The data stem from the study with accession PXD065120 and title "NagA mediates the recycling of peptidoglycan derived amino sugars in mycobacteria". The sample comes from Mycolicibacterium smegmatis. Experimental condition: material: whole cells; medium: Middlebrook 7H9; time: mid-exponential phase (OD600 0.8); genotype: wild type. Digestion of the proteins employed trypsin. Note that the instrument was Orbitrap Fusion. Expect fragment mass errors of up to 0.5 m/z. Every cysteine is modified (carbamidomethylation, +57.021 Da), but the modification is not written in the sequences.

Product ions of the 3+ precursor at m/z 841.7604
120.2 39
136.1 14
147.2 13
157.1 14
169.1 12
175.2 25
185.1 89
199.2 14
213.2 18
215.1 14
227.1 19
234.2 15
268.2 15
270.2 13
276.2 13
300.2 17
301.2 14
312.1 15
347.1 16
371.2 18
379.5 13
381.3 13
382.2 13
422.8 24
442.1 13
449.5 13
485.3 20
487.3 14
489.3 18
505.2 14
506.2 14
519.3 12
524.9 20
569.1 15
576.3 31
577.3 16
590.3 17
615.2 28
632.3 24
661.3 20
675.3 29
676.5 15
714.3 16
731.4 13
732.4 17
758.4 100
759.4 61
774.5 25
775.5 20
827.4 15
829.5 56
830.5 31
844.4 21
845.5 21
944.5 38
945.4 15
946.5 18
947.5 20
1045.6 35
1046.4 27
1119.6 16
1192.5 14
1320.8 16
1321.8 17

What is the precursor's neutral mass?
It comes to 2522.259 Da, via (m/z − 1.00728) × 3.

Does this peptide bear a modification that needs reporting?
No, there is none to report.

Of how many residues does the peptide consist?
23 amino acid residues.

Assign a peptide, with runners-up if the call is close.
{"VIPSDANFVLFGAFTDAPATWQR": "confident, 99%"}

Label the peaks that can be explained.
[(758.4, "y6"), (185.1, "a2"), (759.4, "y6 isotope"), (829.5, "y7"), (120.2, "imm F"), (944.5, "y8"), (1045.6, "y9"), (830.5, "y7 isotope"), (1046.4, "y9 isotope"), (175.2, "y1"), (632.3, "y11^2"), (844.4, "b8"), (661.3, "y5"), (489.3, "y3"), (213.2, "b2"), (590.3, "y4"), (1320.8, "y12"), (945.4, "y8 isotope"), (827.4, "b8-NH3"), (1192.5, "y10"), (157.1, "y1-H2O")]

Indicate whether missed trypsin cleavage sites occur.
Missed sites: 0.

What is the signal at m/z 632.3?
The peak at m/z 632.3 is y11^2: the last 11 residues (AFTDAPATWQR), charge 2+.

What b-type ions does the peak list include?
b2 and b8.